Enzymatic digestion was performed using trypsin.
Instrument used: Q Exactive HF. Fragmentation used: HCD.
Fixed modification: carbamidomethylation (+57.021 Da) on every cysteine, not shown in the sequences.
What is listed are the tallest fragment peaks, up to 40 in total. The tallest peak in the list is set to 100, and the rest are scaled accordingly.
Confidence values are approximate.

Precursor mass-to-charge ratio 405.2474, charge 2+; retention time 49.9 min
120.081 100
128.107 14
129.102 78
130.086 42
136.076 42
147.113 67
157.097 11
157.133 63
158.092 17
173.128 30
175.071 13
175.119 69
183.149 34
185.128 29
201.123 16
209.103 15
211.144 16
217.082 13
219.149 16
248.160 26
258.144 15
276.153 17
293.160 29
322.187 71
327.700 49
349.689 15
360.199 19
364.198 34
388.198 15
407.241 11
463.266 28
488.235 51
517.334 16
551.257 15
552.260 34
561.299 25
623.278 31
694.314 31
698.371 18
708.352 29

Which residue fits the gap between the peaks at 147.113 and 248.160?
The spacing of 101.047 matches threonine (T), whose residue mass is 101.048.

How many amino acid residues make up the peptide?
Its length is 7 residues.

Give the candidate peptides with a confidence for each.
(ac)-LHAVVTK
Confidence in the match: 85%
Alternative assignments: -

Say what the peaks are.
147.113 is y1; 248.160 is y2; 517.334 is y5; 327.700 is y6 2+; 293.160 is b2; 364.198 is b3; 463.266 is b4; 129.102 is y1-H2O; 130.086 is y1-NH3; 128.107 is a1; 407.241 is int. HAVV

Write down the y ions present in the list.
y1, y2, y5 and y6.

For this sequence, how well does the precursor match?
Calc. m/z 405.2476, error -0.5 ppm.

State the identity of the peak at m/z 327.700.
m/z: 327.700 | Ion: y6 2+ | Description: the last 6 residues (HAVVTK), charge 2+

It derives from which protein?
Tyrosine-protein kinase HCK (HCK, P08631), residues 320 to 326.